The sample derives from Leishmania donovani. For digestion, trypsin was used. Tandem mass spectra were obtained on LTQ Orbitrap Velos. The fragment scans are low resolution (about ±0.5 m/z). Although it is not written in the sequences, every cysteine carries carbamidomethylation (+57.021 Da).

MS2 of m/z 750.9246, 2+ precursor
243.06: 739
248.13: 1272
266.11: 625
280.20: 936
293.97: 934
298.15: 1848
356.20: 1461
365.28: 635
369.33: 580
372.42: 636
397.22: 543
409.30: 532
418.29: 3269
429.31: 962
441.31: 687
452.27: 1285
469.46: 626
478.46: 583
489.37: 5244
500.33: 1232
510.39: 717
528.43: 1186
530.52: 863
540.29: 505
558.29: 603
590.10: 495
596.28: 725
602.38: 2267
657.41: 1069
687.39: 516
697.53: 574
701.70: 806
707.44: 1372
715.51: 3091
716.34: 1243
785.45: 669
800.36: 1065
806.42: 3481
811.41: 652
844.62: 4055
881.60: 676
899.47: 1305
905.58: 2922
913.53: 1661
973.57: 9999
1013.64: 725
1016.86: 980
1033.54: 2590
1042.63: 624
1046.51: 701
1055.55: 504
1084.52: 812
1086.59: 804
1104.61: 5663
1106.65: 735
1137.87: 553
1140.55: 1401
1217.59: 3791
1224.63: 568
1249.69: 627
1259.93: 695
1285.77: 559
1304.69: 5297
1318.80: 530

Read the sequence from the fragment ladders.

With a charge of 2+, the precursor at m/z 750.9246 amounts to 1499.835 Da as a neutral molecule.

y-ion series, C-terminus onward, starting at 19.018 (water plus a proton):
y2 248.13: +229.11 = perhaps D + N, or K/Q + T (order unknown)
y4 418.29: +170.16 = perhaps A + V, or G + L/I (order unknown)
y5 489.37: +71.08 = A
y6 602.38: +113.01 = L/I
y7 715.51: +113.13 = L/I
y8 844.62: +129.11 = E
y9 973.57: +128.95 = E
y10 1104.61: +131.04 = M
y11 1217.59: +112.98 = L/I
y12 1304.69: +87.10 = S
Whole peptide (MH+) minus the last y ion: 196.15 = perhaps P + V (order unknown)

b series | from N-terminus | start H+ (1.007):
b? 397.22: +396.21 = an open gap
b? 528.43: +131.21 = M
b? 657.41: +128.98 = E
b? 899.47: +242.06 = perhaps E + L/I, or K/Q + N (order unknown)
b? 1140.55: +241.08 = perhaps K/Q + L/I (order unknown)
Last b ion to whole peptide (MH+, less water): 342.28 = perhaps R + W (order unknown)

The complement of y 418.29 lies 56.99 from b 1140.55: G
The complement of y 248.13 lies 113.17 from b 1140.55: L/I

Result: <196.15>SLMEELLAGL<229.11>, incomplete where a mass is shown. Mass does not tell L from I, so L stands for either.

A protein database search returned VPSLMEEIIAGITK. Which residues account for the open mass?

- VP: calculated 196.121, observed 196.15
- TK: calculated 229.143, observed 229.11
The whole peptide comes to 1499.827 Da, against 1499.835 measured.

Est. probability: 99%
Peak labels: 248.13 y2 | 266.11 b3-H2O | 369.33 a4 | 397.22 b4 | 418.29 y4 | 489.37 y5 | 500.33 a5 | 510.39 b5-H2O | 528.43 b5 | 602.38 y6 | 657.41 b6 | 697.53 y7-H2O | 701.70 y13++ | 715.51 y7 | 716.34 y7 isotope | 844.62 y8 | 881.60 b8-H2O | 899.47 b8 | 973.57 y9 | 1055.55 a10 | 1086.59 y10-H2O | 1104.61 y10 | 1140.55 b11 | 1217.59 y11 | 1304.69 y12